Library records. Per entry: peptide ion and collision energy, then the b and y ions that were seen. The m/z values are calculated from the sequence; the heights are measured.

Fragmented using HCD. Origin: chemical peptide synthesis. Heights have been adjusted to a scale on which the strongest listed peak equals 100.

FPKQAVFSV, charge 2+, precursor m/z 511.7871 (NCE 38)
118.086 48 y1
205.118 100 y2
245.128 11 b2
286.663 4 b5^2+
336.197 5 b6^2+
352.187 5 y3
373.223 19 b3
501.282 17 b4
572.319 42 b5
671.388 51 b6
778.446 4 y7
818.456 9 b7
875.499 2 y8
905.488 3 b8

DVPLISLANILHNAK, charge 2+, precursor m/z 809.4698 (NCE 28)
147.113 1 y1
215.103 2 b2
218.150 1 y2
312.155 5 b3
332.193 3 y3
425.239 8 b4
469.252 7 y4
538.324 6 b5
582.336 4 y5
597.354 5 y11^2+
625.356 2 b6
653.896 1 y12^2+
695.420 2 y6
702.422 92 y13^2+
751.956 2 y14^2+
809.477 100 b8
880.500 11 y8
993.584 5 y9
1036.604 1 b10
1080.616 25 y10
1193.700 8 y11
1286.747 1 b12
1306.784 2 y12
1403.837 4 y13

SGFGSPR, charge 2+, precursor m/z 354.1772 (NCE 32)
145.061 13 b2
175.119 9 y1
272.172 12 y2
282.150 3 y5^2+
292.129 2 b3
359.204 11 y3
416.225 100 y4
563.294 28 y5
620.315 17 y6

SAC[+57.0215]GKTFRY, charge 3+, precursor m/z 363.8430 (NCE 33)
159.076 14 b2
182.081 5 y1
338.182 11 y2
357.700 4 y5^2+
386.211 5 y6^2+
466.226 33 y7^2+
485.251 33 y3
501.745 7 y8^2+
586.298 100 y4
714.393 19 y5
771.415 64 y6
931.445 4 y7

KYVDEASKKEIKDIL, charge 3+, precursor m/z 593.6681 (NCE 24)
132.102 43 y1
637.372 14 y11^2+
646.348 14 b11^2+
694.885 14 y12^2+
744.419 57 y13^2+
767.909 14 b13^2+
824.451 29 b14^2+
825.951 100 y14^2+

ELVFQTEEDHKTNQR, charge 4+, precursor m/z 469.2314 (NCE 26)
175.119 3 y1
243.134 11 b2
261.812 2 y6^3+
300.155 2 y7^3+
323.685 2 y5^2+
342.202 2 b3
343.169 2 y8^3+
392.215 27 y6^2+
417.220 2 y3
419.865 21 y10^3+
449.728 6 y7^2+
462.552 15 y11^3+
511.574 64 y12^3+
514.249 18 y8^2+
518.268 13 y4
544.597 15 y13^3+
578.771 24 y9^2+
629.295 100 y10^2+
693.324 28 y11^2+
766.858 13 y12^2+
783.422 5 y6

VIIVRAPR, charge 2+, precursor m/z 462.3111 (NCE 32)
175.119 60 y1
213.160 100 b2
250.159 4 y4^2+
272.172 17 y2
299.693 10 y5^2+
326.244 23 b3
343.209 37 y3
356.235 42 y6^2+
412.777 40 y7^2+
499.310 10 y4
598.378 19 y5
652.450 15 b6
711.462 54 y6
749.503 10 b7
824.547 10 y7

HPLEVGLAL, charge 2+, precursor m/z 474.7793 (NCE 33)
132.102 96 y1
203.139 71 y2
235.119 45 b2
288.661 3 b5^2+
317.171 2 b6^2+
348.203 4 b3
409.232 1 b8^2+
477.246 16 b4
576.314 10 b5
633.336 100 b6
746.420 83 b7
817.457 30 b8

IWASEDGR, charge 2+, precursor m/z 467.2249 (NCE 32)
175.119 6 y1
232.140 26 y2
300.171 15 b2
347.167 5 y3
371.208 1 b3
410.683 1 y7^2+
458.240 1 b4
476.210 3 y4
563.242 24 y5
634.279 100 y6
820.358 28 y7

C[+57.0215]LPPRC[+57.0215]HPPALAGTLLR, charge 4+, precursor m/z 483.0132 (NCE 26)
175.119 16 y1
201.147 3 y3^2+
251.671 3 y4^2+
274.122 23 b2
288.203 22 y2
396.192 31 b10^3+
401.287 40 y3
433.886 9 b11^3+
456.287 3 y9^2+
457.566 3 b12^3+
461.213 19 b7^2+
487.942 10 y13^3+
502.335 23 y4
504.814 35 y10^2+
509.739 11 b8^2+
552.644 70 y15^3+
559.356 87 y5
593.784 100 b10^2+
630.393 46 y6
650.326 72 b11^2+
685.845 10 b12^2+
714.355 23 b13^2+
731.409 14 y13^2+
743.477 4 y7
921.418 25 b7

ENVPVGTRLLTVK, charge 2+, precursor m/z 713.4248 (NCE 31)
147.113 24 y1
244.093 73 b2
246.181 6 y2
343.161 15 b3
347.229 6 y3
440.214 3 b4
542.348 85 y10^2+
591.882 15 y11^2+
648.904 3 y12^2+
887.567 12 y8
986.636 9 y9
1079.621 6 b10
1083.688 100 y10
1180.668 6 b11
1279.737 6 b12